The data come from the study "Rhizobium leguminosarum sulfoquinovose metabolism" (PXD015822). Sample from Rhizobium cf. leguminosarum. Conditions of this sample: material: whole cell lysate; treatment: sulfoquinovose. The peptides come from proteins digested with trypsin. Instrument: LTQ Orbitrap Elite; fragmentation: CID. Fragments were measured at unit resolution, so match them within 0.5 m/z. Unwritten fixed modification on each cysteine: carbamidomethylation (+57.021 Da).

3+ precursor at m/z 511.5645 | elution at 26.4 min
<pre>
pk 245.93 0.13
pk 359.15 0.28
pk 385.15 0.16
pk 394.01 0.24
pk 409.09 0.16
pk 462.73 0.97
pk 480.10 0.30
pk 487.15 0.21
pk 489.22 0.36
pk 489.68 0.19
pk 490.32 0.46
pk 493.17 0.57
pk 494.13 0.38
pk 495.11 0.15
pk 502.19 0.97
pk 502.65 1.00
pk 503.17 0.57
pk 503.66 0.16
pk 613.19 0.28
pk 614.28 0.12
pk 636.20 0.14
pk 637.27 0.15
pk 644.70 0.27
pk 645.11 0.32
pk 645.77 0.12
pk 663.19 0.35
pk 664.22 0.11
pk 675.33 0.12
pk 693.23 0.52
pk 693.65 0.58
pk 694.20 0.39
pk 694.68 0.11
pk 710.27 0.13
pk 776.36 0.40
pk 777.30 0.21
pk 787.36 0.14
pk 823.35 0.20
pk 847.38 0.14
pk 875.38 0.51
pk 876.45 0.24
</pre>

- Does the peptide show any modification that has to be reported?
  Yes. To report: oxidation on M4.

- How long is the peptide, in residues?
  A total of 13 residues.

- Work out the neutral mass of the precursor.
  Taking the proton mass 1.00728 off the m/z and then multiplying by 3 gives 1531.672 Da.

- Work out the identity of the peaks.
  489.22 = y4 | 675.33 = y6 +DA | 645.11 = y11^2 | 693.65 = y12^2 +P | 462.73 = y12^3 | 787.36 = b6 | 487.15 = b8^2 +AD | 385.15 = b6-H2O^2

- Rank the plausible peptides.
  1) FPEM(+15.99)EHADANSIR [confident]

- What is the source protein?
  Copper oxidase (GR257_02150, A0A3S4ZT12, Rhizobium leguminosarum), residues 105 to 117 (not unique: other genes encoding it, 12).